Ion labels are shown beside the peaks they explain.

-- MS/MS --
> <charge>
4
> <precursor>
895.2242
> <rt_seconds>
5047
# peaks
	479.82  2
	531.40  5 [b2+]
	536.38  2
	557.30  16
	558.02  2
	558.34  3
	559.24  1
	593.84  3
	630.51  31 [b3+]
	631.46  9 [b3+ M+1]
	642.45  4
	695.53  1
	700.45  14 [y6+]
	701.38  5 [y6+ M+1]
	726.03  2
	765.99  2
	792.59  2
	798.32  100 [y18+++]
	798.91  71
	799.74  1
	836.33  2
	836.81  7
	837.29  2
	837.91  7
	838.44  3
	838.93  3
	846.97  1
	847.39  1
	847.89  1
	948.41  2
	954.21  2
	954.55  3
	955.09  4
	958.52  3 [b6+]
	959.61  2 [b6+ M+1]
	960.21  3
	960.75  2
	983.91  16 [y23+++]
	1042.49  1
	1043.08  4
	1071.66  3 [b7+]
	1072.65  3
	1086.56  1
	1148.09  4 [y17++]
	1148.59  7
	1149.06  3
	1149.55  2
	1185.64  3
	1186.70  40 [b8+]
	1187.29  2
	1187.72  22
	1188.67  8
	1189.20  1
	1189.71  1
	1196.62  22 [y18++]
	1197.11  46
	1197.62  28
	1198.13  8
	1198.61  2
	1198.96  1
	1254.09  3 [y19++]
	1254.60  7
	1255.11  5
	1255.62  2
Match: (+304.21)-LLVPC(+57.02)ALDPPNPNC(+57.02)YVC(+57.02)ASK(+304.21)PEVTVR - very likely
Modifications: a TMTpro tag on the N-terminus, carbamidomethylation on C5, carbamidomethylation on C14, carbamidomethylation on C17 and a TMTpro tag on K20
Calculated monoisotopic mass: 3576.8752 Da
Precursor error: -2.1 ppm
Intensity explained: 45%
Cleavages seen: 7 of 25
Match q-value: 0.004
Organism: Homo sapiens
Neutral mass: 3576.868 Da

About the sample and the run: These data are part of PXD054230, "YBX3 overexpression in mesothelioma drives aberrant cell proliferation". Organism of origin: Homo sapiens. OOPS (AGPC phase partition) interfaces and inputs solubilised in RapiGest, reduced, alkylated, trypsin digested, TMTpro labelled, high-pH reverse-phase fractionated; nano-LC C18 on Orbitrap Eclipse, DDA with TMT MS2/MS3. Experimental condition: material: cultured cells; mixed conditions: mesothelioma patient-derived cell lines 7T, 8T, 13T and healthy primary control cells. Cleaved with trypsin. Fragmentation was done with CID. Fragment masses are of low resolution, good to about 0.5 m/z.